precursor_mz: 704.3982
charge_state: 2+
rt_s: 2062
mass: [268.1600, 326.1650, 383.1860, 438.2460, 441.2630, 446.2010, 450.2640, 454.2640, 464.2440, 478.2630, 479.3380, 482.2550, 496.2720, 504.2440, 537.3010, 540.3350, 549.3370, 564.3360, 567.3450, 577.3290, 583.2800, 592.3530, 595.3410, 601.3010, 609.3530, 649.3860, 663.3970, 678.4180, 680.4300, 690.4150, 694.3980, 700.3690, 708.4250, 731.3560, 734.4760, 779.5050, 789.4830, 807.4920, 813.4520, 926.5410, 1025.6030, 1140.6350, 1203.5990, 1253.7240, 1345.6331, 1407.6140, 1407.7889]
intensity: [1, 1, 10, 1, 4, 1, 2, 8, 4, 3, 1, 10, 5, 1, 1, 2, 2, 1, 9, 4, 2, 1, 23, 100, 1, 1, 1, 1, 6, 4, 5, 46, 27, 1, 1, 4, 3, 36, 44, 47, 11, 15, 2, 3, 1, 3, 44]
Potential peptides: {"GPIDVLLVPGGGGTR": 0.99}
Calculated mass: 1406.7882 Da; Precursor mass error: -4.5 ppm; Explained intensity: 90%; Protein's organism: Periconia digitata; Precursor neutral mass: 1406.782 Da; Residues the ladder does not order: G1-P2, G10-R15
Matched peaks: 601.3010 y7, 926.5410 y10, 700.3690 y8, 813.4520 y9, 1407.7889 precursor, 807.4920 b8, 708.4250 b7, 595.3410 b6, 1140.6350 y12, 1025.6030 y11, 482.2550 b5, 383.1860 b4, 567.3450 a6, 454.2640 a5, 680.4300 a7, 577.3290 b6-H2O, 690.4150 b7-H2O, 464.2440 b5-H2O, 1253.7240 y13, 789.4830 b8-H2O, 504.2440 y6

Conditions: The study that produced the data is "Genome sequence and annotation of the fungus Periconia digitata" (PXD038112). The sample under study is from Periconia digitata. Sample conditions: strain: Y3 (CNCM I-4278); material: mycelium. Enzymatic digestion was performed using trypsin. Data acquired on timsTOF Pro.